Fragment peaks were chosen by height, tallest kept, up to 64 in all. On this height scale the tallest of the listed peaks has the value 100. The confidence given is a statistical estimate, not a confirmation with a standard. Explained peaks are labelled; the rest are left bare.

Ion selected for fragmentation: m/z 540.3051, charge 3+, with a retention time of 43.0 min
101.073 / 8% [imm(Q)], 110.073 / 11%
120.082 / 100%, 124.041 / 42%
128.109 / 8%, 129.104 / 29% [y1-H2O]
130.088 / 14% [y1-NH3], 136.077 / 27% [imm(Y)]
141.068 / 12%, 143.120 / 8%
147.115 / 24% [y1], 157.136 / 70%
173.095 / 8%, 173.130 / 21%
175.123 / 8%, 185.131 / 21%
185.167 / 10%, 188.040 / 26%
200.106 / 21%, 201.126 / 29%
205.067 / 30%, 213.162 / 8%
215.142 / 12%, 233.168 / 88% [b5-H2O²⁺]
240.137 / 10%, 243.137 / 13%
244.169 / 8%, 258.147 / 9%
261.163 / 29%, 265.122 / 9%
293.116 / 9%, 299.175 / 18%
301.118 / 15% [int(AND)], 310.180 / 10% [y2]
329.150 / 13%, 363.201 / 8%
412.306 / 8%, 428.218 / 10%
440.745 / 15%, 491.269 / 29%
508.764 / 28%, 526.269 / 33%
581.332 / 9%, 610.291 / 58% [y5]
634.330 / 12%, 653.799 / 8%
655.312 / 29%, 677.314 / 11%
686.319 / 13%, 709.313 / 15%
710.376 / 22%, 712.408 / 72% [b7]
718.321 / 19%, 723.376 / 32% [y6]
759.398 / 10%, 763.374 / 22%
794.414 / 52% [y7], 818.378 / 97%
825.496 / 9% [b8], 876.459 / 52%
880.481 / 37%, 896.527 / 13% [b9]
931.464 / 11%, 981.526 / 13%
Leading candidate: KIAVANDIALGDQYK
Estimated probability: 90%
Close rivals: none close
PTMs: none
Molecular formula: C72H119N19O23
Share of listed intensity explained: 30%
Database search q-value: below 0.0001
From protein: Endonuclease MutS2 (mutS2, A0AB35FXF8)
Protein positions: 316-330
Protein's organism: Leuconostoc gelidum
Neutral mass: 1617.893 Da
Residues whose order the peaks leave open: K1-D7, G11-Q13
Further peaks fit a co-eluting peptide: FLYEYSTR, 2+, precursor 539.77. Ions: 175.123 y1; 261.163 b2; 363.201 y3; 526.269 y4; 655.312 y5; 818.378 y6; 931.464 y7

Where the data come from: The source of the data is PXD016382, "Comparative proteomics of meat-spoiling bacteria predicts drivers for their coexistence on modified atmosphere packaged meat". Sample details: material: bacterial cells; medium: meat simulation medium; time: exponential growth phase. Digestion: trypsin. MS2 spectra: HCD, acquired on Q Exactive HF-X.